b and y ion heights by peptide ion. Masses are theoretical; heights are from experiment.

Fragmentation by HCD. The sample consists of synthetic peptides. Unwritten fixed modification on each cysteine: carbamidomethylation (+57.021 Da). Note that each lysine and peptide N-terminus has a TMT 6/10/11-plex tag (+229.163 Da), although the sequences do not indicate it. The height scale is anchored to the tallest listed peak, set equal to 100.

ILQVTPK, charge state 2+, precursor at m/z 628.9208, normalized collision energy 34
914.587 31% [y6], 801.503 19% [y5]
784.513 38% [b5], 683.465 31% [b4]
673.445 25% [y4], 584.397 50% [b3]
574.376 44% [y3], 473.328 100% [y2]
456.338 38% [b2], 376.276 19% [y1]
343.254 75% [b1]

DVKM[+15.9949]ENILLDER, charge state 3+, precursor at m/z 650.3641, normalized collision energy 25
887.987 7% [b11^2], 872.484 2% [y7]
823.465 100% [b10^2], 802.948 3% [y11^2]
765.952 4% [b9^2], 709.410 6% [b8^2]
652.868 4% [b7^2], 645.357 8% [y5]
596.326 2% [b6^2], 539.304 3% [b5^2]
345.197 2% [b1], 304.162 69% [y2]
175.119 6% [y1]

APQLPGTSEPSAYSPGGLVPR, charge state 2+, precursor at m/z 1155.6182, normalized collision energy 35
1912.976 2% [y19], 1784.918 9% [y18]
1671.834 100% [y17], 1615.817 3% [b14]
1574.781 11% [y16], 1528.785 3% [b13]
1517.759 4% [y15], 1416.712 13% [y14]
1365.721 3% [b12], 1329.680 7% [y13]
1294.684 1% [b11], 1200.637 67% [y12]
1110.599 12% [b9], 1103.584 3% [y11]
1016.552 5% [y10], 1005.518 4% [y20^2]
981.557 3% [b8], 945.515 8% [y9]
894.525 3% [b7], 892.963 2% [y18^2]
836.420 6% [y17^2], 793.477 2% [b6]
782.452 9% [y8], 695.420 17% [y7]
639.403 43% [b4], 598.367 2% [y6]
541.346 2% [y5], 526.319 58% [b3]
484.324 1% [y4], 398.260 5% [b2]
371.240 3% [y3], 301.207 65% [b1]
272.172 13% [y2], 175.119 4% [y1]

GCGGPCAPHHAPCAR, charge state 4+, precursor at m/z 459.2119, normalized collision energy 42
1016.484 3% [y9], 945.447 15% [y8]
848.394 13% [y7], 711.336 71% [y6]
694.309 7% [y13^2], 637.287 5% [y11^2]
588.761 5% [y10^2], 574.277 68% [y5]
561.265 100% [b4], 508.746 3% [y9^2]
504.244 80% [b3], 503.239 73% [y4]
473.227 7% [y8^2], 447.222 49% [b2]
425.194 12% [y11^3], 424.701 17% [y7^2]
406.187 6% [y3], 356.171 15% [y6^2]
287.192 20% [b1], 252.123 4% [y4^2]
246.156 5% [y2], 175.119 19% [y1]

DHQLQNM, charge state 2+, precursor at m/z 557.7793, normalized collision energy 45
851.457 1% [b5], 723.399 7% [b4]
610.315 46% [b3], 483.254 16% [b6^2]
482.256 100% [b2], 426.232 2% [b5^2]
362.203 8% [b4^2], 345.197 72% [b1]
264.101 9% [y2], 150.058 9% [y1]

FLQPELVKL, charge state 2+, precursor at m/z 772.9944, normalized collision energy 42
1168.750 3% [y8], 1056.629 7% [b7]
1055.666 4% [y7], 957.561 9% [b6]
927.608 42% [y6], 844.477 16% [b5]
830.555 5% [y5], 707.447 1% [b8^2]
701.512 14% [y4], 618.381 58% [b3]
588.428 20% [y3], 490.323 63% [b2]
489.360 40% [y2], 377.239 100% [b1]

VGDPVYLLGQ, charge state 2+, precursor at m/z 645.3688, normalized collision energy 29
1143.661 22% [b9], 1086.640 43% [b8]
973.556 77% [b7], 860.472 100% [b6]
697.408 76% [b5], 598.340 5% [b4]
593.329 3% [y5], 501.287 38% [b3]
430.266 4% [y4], 329.239 2% [b1]
317.182 19% [y3], 204.098 46% [y2]
147.076 32% [y1]

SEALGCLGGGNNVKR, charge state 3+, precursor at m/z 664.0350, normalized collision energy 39
1473.816 5% [y12], 1360.732 19% [y11]
1303.710 5% [y10], 1143.680 9% [y9]
1131.567 4% [b10], 1074.545 5% [b9]
1030.595 28% [y8], 1017.524 6% [b8]
973.574 11% [y7], 960.502 5% [b7]
908.493 6% [b14^2], 847.418 34% [b6]
837.451 2% [y14^2], 772.930 4% [y13^2]
745.488 3% [y4], 737.411 3% [y12^2]
687.387 60% [b5], 680.870 9% [y11^2]
652.359 3% [y10^2], 630.366 49% [b4]
572.343 5% [y9^2], 532.377 6% [y2]
517.282 100% [b3], 515.801 5% [y8^2]
487.291 3% [y7^2], 446.245 87% [b2]
373.248 3% [y4^2], 317.202 28% [b1]
316.226 4% [y3^2], 175.119 64% [y1]

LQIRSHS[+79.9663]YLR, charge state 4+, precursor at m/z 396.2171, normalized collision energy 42
584.397 8% [b3], 482.798 5% [b6^2]
471.313 45% [b2], 451.266 27% [y3]
414.269 12% [b5^2], 370.753 37% [b4^2]
343.254 60% [b1], 288.203 61% [y2]
175.119 100% [y1]

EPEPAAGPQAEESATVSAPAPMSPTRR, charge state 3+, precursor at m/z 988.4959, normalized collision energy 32
1593.759 1% [b14], 1435.690 4% [b12]
1395.184 9% [b26^2], 1306.648 5% [b11]
1303.137 100% [y26^2], 1269.673 2% [y12]
1254.611 4% [y25^2], 1190.090 51% [y24^2]
1177.605 5% [b10], 1170.605 3% [y11]
1141.563 2% [y23^2], 1106.568 10% [b9]
1106.045 6% [y22^2], 1083.573 2% [y10]
1070.526 10% [y21^2], 1042.016 5% [y20^2]
1012.536 5% [y9], 978.509 6% [b8]
929.460 3% [y18^2], 893.941 2% [y17^2]
881.457 16% [b7], 844.446 2% [y7]
829.420 10% [y16^2], 824.435 17% [b6]
764.899 13% [y15^2], 753.398 9% [b5]
721.383 2% [y14^2], 685.864 2% [y13^2]
635.340 2% [y12^2], 585.806 3% [y11^2]
585.308 22% [b3], 542.290 3% [y10^2]
529.320 1% [y4], 506.771 7% [y9^2]
456.266 2% [b2], 422.727 3% [y7^2]
359.213 60% [b1], 331.220 16% [y2]
308.680 1% [y5^2], 175.119 9% [y1]

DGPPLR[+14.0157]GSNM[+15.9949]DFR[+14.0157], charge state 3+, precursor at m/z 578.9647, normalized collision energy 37
856.362 2% [y7], 773.880 1% [b12^2]
709.408 6% [b5], 700.346 13% [b11^2]
695.848 2% [y12^2], 569.314 5% [b9^2]
499.271 5% [b3], 451.230 2% [y3]
440.266 3% [b6^2], 402.219 16% [b2]
345.197 13% [b1], 336.203 100% [y2]
189.135 10% [y1]

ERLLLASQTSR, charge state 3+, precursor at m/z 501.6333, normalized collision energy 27
762.410 31% [y7], 664.890 91% [b10^2]
649.326 100% [y6], 621.374 93% [b9^2]
578.289 67% [y5], 572.844 24% [y10^2]
570.851 67% [b8^2], 506.821 26% [b7^2]
491.257 26% [y4], 463.305 40% [b6^2]
427.787 38% [b5^2], 371.245 31% [b4^2]
363.199 26% [y3], 314.703 16% [b3^2]
262.151 13% [y2], 258.161 63% [b2^2]
246.132 11% [y4^2], 175.119 98% [y1]

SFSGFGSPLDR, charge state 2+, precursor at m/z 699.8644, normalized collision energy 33
1224.610 11% [b10], 1109.583 2% [b9]
1082.526 4% [y10], 935.458 5% [y9]
899.446 15% [b7], 848.426 3% [y8]
812.414 6% [b6], 791.405 1% [y7]
755.393 5% [b5], 644.336 4% [y6]
608.324 7% [b4], 587.315 2% [y5]
551.303 7% [b3], 500.283 6% [y4]
464.271 10% [b2], 317.202 20% [b1]
290.146 3% [y2], 175.119 100% [y1]

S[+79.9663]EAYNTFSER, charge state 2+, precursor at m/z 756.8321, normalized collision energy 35
1116.496 26% [y9], 987.453 44% [y8]
916.416 28% [y7], 874.355 16% [b5]
760.312 16% [b4], 753.353 27% [y6]
639.310 15% [y5], 597.248 19% [b3]
538.262 20% [y4], 526.211 11% [b2]
397.169 26% [b1], 391.194 18% [y3]
304.162 12% [y2], 175.119 100% [y1]